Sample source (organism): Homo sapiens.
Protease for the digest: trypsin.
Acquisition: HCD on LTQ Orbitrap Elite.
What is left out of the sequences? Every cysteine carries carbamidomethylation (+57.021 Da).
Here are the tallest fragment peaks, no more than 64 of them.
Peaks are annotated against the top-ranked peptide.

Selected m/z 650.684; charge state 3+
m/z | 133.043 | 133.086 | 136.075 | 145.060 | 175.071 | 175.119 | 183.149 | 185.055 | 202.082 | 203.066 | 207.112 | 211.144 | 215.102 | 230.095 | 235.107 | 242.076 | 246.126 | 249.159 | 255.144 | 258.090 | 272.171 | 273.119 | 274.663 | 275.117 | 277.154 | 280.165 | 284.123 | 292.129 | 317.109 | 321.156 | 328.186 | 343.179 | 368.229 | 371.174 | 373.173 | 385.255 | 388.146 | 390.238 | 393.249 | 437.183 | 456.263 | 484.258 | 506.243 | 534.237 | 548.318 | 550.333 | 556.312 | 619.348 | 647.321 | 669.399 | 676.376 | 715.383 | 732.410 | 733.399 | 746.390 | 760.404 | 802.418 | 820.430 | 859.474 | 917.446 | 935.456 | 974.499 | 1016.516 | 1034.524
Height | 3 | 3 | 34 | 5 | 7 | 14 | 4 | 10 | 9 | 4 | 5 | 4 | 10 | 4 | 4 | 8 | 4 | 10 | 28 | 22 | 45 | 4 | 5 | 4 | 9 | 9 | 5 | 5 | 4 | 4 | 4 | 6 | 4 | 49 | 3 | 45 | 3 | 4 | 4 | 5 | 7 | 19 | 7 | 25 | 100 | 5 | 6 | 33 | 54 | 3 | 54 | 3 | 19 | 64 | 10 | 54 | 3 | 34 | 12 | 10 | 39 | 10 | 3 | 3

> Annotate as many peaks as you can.
175.119 [y1], 272.171 [y2], 385.255 [y3], 548.318 [y4], 274.663 [y4^2], 676.376 [y6], 733.399 [y7], 820.430 [y8], 935.456 [y9], 1034.524 [y10], 255.144 [y2-NH3], 368.229 [y3-NH3], 802.418 [y8-H2O], 917.446 [y9-H2O], 1016.516 [y10-H2O], 647.321 [y12-NH3^2], 145.060 [int. SG], 175.071 [int. DS-CO], 183.149 [int. LP-CO], 185.055 [int. DS-H2O], 202.082 [int. SGG], 203.066 [int. DS], 207.112 [int. AY-CO], 211.144 [int. LP], 215.102 [int. VD], 230.095 [int. PC-CO], 235.107 [int. AY], 249.159 [int. IY-CO], 258.090 [int. PC], 273.119 [int. SGGA], 277.154 [int. IY], 292.129 [int. GAY], 317.109 [int. DSGG], 328.186 [int. LVD], 371.174 [int. LPC], 390.238 [int. IYL], 437.183 [int. CIY], 484.258 [int. LPCI], 534.237 [int. PCIY], 746.390 [int. PCIYLV], 133.043 [immonium C(cam)], 136.075 [immonium Y]

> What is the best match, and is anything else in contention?
RLPCIYLVDSGGAYLPR (90%)

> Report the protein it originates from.
Methylcrotonoyl-CoA carboxylase beta chain, mitochondrial (MCCC2, Q9HCC0), residues 164 to 180.

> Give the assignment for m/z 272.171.
What appears at m/z 272.171 is y2, namely the last 2 residues (PR), charge 1+.